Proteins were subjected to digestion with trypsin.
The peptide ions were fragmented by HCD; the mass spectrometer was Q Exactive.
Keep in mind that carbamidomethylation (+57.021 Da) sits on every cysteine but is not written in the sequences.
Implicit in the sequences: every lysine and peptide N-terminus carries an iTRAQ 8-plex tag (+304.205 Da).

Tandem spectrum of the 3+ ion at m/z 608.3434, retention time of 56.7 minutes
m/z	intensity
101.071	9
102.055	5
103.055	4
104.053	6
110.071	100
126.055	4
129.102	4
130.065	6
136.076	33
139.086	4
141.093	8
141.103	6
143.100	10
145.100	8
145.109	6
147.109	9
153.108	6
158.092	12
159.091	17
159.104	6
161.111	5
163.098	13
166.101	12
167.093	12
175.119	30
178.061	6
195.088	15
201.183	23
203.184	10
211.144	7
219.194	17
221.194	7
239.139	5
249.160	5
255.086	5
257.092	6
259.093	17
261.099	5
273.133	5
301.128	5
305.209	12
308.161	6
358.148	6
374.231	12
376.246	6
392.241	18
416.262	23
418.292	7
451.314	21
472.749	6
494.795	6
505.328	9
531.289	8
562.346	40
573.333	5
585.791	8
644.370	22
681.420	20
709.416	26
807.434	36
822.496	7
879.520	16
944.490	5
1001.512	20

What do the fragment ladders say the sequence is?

With m/z 608.3434 and charge 3+, the precursor has a neutral mass of 1822.008 Da.

y ladder as read from the C-terminus, with water plus a proton (19.018) as the base:
y1 175.119: +156.101 = R
y3 416.262: +241.143 = perhaps L/I + Q (order unknown)
y4 531.289: +115.027 = D
y5 644.370: +113.081 = L/I
y6 807.434: +163.064 = Y
y7 944.490: +137.056 = H
y8 1001.512: +57.022 = G
Step from the final y ion to the whole peptide (MH+): 821.50 = an open gap

Series: b; read from: N-terminus; start: a proton (1.007):
b1 392.241: +391.234 = S with the terminal +304.21
b2 505.328: +113.087 = L/I
b3 562.346: +57.018 = G
b4 709.416: +147.070 = F
b5 822.496: +113.080 = L/I
b6 879.520: +57.024 = G

That gives SLGFLGHYLD<gap 241.143>R; these steps do not settle the rest. Each L may be isoleucine.

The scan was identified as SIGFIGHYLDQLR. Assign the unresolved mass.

241.143 = QL (calculated 241.143)
Total: 1822.004 Da calculated, 1822.008 Da from the precursor.

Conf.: almost certain, 99%
What each peak is:
m/z 101.071: immonium Q
m/z 110.071: immonium H
m/z 136.076: immonium Y
m/z 158.092: y_1-NH3
m/z 167.093: int(GH-CO)
m/z 175.119: y_1
m/z 195.088: int(GH)
m/z 273.133: int(HY-CO)
m/z 301.128: int(HY)
m/z 358.148: int(GHY)
m/z 392.241: b_1
m/z 416.262: y_3
m/z 472.749: y_7++
m/z 505.328: b_2
m/z 531.289: y_4
m/z 562.346: b_3
m/z 644.370: y_5
m/z 681.420: a_4
m/z 709.416: b_4
m/z 807.434: y_6
m/z 822.496: b_5
m/z 879.520: b_6
m/z 944.490: y_7
m/z 1001.512: y_8